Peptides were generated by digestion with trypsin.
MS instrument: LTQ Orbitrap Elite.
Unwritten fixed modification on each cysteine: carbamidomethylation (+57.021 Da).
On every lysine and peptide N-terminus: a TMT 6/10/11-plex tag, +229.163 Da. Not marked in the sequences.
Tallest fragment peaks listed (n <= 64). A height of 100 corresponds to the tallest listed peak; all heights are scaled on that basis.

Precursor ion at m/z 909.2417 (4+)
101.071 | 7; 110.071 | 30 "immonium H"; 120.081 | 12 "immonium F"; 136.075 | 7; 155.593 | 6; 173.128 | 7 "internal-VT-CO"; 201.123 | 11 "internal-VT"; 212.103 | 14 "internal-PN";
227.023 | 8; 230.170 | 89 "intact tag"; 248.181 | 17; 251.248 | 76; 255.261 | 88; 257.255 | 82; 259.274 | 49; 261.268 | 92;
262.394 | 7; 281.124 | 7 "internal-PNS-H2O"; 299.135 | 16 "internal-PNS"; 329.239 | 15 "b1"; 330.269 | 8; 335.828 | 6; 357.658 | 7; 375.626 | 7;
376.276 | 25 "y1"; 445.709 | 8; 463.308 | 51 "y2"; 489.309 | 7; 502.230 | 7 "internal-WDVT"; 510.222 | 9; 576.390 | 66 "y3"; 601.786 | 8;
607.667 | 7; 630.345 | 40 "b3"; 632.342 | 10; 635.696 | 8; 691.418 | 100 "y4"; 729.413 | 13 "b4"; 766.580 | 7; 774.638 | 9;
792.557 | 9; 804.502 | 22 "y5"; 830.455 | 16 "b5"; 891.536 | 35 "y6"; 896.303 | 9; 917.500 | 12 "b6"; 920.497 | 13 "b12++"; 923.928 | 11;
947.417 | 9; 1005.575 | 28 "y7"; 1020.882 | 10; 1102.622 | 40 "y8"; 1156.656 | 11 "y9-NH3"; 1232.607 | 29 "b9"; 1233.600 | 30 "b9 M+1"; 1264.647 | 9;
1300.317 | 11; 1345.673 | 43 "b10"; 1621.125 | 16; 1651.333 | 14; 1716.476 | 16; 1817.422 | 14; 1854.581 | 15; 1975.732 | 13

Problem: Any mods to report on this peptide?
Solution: No, none to report.

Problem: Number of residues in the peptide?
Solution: 26 residues in total.

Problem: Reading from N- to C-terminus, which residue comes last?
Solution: Lysine, written K.

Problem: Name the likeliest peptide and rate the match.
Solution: VWDVTSGEEIHKFEFPTAPNSIDISK
Estimated confidence: 99%

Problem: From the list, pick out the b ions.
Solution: b1, b3, b4, b5, b6, b9, b10 and b12.

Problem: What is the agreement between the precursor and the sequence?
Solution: From the calculated m/z, 909.2407, an error of +1.2 ppm follows.

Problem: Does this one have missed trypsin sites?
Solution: Number missed: 1, directly after K12.

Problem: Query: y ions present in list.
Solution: y1, y2, y3, y4, y5, y6, y7 and y8.